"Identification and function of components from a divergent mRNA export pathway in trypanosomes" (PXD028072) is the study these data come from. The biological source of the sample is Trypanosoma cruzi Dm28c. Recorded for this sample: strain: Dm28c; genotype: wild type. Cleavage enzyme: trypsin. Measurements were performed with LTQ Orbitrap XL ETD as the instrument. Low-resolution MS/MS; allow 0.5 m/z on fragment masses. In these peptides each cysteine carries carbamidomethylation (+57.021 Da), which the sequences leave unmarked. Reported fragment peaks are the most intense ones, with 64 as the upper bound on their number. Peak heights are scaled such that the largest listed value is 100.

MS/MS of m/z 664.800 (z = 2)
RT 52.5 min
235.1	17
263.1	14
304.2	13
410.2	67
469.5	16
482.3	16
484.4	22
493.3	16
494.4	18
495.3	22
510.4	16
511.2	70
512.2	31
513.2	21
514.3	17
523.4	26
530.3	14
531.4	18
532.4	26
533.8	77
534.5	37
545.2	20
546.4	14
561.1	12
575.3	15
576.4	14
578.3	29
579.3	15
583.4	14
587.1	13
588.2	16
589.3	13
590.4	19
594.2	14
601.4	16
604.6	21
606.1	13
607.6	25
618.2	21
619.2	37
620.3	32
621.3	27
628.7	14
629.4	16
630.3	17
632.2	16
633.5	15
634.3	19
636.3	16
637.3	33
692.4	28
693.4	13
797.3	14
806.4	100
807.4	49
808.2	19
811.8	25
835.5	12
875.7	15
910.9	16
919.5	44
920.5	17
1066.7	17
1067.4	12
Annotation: {"806.4": "y6", "533.8": "y8^2", "410.2": "b3", "807.4": "y6 isotope", "919.5": "y7", "637.3": "b5", "692.4": "y5", "523.4": "b4", "532.4": "y4", "607.6": "y9^2", "495.3": "a4", "235.1": "a2", "1066.7": "y8", "920.5": "y7 isotope", "263.1": "b2", "797.3": "b6", "693.4": "y5 isotope", "304.2": "y2"}
Possible sequences:
1. DFFINCEVER (prob. 99%)
Modifications: only the fixed ones
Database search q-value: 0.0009
Precursor neutral mass: 1327.585 Da
Order not shown by the fragments: E7-V8, E9-R10